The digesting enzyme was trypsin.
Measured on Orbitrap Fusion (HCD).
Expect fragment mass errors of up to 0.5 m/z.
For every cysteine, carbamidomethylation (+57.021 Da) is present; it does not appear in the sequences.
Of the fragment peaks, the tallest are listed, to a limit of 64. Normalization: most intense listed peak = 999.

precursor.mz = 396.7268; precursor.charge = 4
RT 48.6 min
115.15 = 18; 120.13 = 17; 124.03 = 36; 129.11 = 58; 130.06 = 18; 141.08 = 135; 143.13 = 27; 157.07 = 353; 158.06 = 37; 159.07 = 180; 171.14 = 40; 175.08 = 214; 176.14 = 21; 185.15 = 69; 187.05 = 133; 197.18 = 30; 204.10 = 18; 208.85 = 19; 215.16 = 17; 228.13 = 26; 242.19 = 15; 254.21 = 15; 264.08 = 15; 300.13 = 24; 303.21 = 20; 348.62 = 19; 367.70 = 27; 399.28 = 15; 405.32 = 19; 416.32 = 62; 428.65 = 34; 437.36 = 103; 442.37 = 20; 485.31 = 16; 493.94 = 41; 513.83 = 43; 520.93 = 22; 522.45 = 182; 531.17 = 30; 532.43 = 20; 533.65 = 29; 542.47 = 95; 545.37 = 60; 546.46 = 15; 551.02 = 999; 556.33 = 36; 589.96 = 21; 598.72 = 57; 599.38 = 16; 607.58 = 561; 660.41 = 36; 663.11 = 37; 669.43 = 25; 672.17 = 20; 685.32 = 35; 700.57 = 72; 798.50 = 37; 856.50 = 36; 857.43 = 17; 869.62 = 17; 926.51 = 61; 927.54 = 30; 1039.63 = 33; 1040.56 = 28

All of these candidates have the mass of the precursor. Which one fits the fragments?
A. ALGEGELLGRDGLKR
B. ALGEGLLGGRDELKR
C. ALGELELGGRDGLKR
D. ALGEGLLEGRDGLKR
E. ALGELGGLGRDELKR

Choice E (ALGELGGLGRDELKR). Number of matched b and y ions: 15 for A, 17 for B, 15 for C, 16 for D and 20 for E.

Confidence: firm, 99%
Explained peaks:
- a2 or y1-H2O, 157.07
- y1, 175.08
- b2, 185.15
- b3, 242.19
- y2, 303.21
- y3, 416.32
- y7++, 437.36
- y8++, 493.94
- y9++, 522.45
- y4, 545.37
- y4 13C, 546.46
- y10++, 551.02
- y11++, 607.58
- y5, 660.41
- y13++, 700.57
- y6-H2O, 798.50
- y7-NH3, 856.50
- y7-NH3 13C, 857.43
- b11, 1039.63
- b11 13C, 1040.56